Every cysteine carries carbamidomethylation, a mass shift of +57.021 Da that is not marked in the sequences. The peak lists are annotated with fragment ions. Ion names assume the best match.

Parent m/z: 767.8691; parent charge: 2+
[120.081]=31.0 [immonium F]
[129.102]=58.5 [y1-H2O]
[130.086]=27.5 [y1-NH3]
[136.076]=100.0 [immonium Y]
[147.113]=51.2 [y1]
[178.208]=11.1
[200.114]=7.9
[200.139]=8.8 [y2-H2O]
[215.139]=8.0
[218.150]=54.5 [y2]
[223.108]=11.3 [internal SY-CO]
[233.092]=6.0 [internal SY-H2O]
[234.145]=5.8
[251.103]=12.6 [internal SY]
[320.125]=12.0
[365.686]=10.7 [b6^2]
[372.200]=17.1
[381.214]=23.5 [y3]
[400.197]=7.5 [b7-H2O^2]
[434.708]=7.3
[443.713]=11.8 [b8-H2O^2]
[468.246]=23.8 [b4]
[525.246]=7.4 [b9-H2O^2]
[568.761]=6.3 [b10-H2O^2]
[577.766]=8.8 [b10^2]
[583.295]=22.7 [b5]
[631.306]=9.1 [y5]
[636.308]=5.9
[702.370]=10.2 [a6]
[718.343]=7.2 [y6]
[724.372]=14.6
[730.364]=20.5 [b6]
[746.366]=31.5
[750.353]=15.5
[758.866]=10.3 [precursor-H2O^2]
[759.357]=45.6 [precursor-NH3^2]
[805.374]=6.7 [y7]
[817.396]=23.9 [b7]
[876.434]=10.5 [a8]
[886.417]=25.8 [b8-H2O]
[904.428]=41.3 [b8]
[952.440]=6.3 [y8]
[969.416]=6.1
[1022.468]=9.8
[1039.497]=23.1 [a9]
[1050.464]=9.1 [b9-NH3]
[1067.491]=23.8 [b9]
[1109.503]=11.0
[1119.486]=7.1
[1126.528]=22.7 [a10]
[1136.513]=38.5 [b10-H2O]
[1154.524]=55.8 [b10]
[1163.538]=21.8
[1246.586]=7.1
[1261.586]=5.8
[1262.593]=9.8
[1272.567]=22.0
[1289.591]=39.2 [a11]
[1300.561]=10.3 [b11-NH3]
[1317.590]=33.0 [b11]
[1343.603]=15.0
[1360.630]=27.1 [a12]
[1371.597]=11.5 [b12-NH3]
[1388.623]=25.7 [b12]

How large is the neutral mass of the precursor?
With 1.00728 as the proton mass, (m/z − 1.00728) × 2 = 1533.724 Da.

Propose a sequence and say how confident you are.
(+42.01)-RATPN(+0.98)FSSYSYAK, probability 90%

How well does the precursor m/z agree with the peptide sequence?
Error +8.9 ppm vs. calculated m/z 767.8623.

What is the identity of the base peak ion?
Ion immonium Y is the peak at m/z 136.076: the immonium ion of tyrosine.

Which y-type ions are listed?
y1, y2, y3, y5, y6, y7 and y8.

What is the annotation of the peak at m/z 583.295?
m/z 583.295 is due to b5, that is, the first 5 residues (RATPN), charge 1+.